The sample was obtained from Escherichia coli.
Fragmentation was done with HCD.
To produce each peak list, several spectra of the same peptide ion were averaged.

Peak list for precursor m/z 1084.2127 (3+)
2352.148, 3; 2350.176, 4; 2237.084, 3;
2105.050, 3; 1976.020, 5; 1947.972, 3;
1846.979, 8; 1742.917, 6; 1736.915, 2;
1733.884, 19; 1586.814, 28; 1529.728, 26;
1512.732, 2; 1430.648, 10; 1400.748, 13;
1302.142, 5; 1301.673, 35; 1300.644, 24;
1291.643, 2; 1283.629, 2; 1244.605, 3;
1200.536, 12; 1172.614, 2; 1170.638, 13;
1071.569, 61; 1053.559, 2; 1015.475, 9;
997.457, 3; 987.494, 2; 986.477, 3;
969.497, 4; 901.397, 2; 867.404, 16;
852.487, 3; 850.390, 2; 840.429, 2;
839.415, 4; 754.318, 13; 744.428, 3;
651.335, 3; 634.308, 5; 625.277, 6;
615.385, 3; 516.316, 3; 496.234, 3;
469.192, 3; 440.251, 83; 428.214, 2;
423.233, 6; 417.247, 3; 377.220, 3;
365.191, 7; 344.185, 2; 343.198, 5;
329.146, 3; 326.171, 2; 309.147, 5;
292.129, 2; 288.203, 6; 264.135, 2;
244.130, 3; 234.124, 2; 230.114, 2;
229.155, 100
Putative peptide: REHIKLHN[Deamidated]MEDLFGEVMVPTEEVVEIR - likely; or R[Deamidated]EHIKLHNMEDLFGEVMVPTEEVVEIR - long shot
Positional isomers that this scan does not fully resolve.
Protein match: Transcription termination/antitermination protein NusG (nusG, P0AFG0); Residues: 27-53; Protein's organism: Escherichia coli
Peak identities, taking the likeliest candidate: 1071.569 y(9), 1301.673 y(11), 1586.814 y(14), 1733.884 y(15), 1170.638 y(10), 1400.748 y(12), 1846.979 y(16), 288.203 y(2), 417.247 y(3), 744.428 y(6), 615.385 y(5), 516.316 y(4), 1053.559 y(9)-18